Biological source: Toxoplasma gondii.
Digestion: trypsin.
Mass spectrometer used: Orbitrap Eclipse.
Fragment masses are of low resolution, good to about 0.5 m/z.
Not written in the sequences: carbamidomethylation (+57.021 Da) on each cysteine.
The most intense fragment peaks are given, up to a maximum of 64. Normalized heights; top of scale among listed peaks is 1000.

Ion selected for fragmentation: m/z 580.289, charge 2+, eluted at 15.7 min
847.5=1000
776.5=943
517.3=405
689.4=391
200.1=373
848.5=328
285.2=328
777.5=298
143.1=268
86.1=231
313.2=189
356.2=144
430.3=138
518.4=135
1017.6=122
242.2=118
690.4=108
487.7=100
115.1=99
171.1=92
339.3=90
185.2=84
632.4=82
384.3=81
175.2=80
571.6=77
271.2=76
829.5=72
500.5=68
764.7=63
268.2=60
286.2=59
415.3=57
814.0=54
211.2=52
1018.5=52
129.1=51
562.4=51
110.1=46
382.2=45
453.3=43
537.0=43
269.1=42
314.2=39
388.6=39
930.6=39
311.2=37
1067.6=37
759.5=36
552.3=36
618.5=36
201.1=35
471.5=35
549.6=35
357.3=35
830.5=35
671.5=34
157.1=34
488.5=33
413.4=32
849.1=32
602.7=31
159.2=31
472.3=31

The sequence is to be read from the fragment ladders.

The precursor appears at m/z 580.289 with charge 2+; its neutral mass is 1158.563 Da.

With water plus a proton (19.018) as the starting point, the y ladder from the C-terminus reads:
y1 175.2: +156.2 = R
y ion 430.3: +255.1 = a mass that would fit R + V
y ion 517.3: +87.0 = S
y ion 632.4: +115.1 = D
y ion 689.4: +57.0 = G
y ion 776.5: +87.1 = S
y ion 847.5: +71.0 = A
y ion 1017.6: +170.1 = a mass that would fit A + V, or G + L/I
From the final y ion to the full peptide (MH+): 142.0 = maybe A + A

b series from the N-terminal end, starting value H+ (1.007):
b2 143.1: +142.1 = maybe A + A
b3 200.1: +57.0 = G
b4 313.2: +113.1 = L/I
b5 384.3: +71.1 = A

Combined: (142.1 Da)GLASGDS(255.1 Da)R. These steps give only the mass of each gap. Any L could be I.

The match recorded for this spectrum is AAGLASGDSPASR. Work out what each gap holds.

142.1: AA, 142.074 by calculation
255.1: PAS, 255.122 by calculation
Total: 1158.563 Da calculated, 1158.563 Da from the precursor.

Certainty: 0.99
Annotated peaks:
  175.2 y1 +R
  430.3 y4 +PAS
  517.3 y5 +S
  632.4 y6 +D
  689.4 y7 +G
  776.5 y8 +S
  847.5 y9 +A
  1017.6 y11 +GL
  143.1 b2 +AA
  200.1 b3 +G
  313.2 b4 +L
  384.3 b5 +A
  157.1 y1-H2O
  829.5 y9-H2O
  453.3 b6-H2O
  115.1 a2
  285.2 a4
  356.2 a5
  86.1 imm(L/I)
  518.4 y5 13C
  690.4 y7 13C
  777.5 y8 13C
  848.5 y9 13C
  1018.5 y11 13C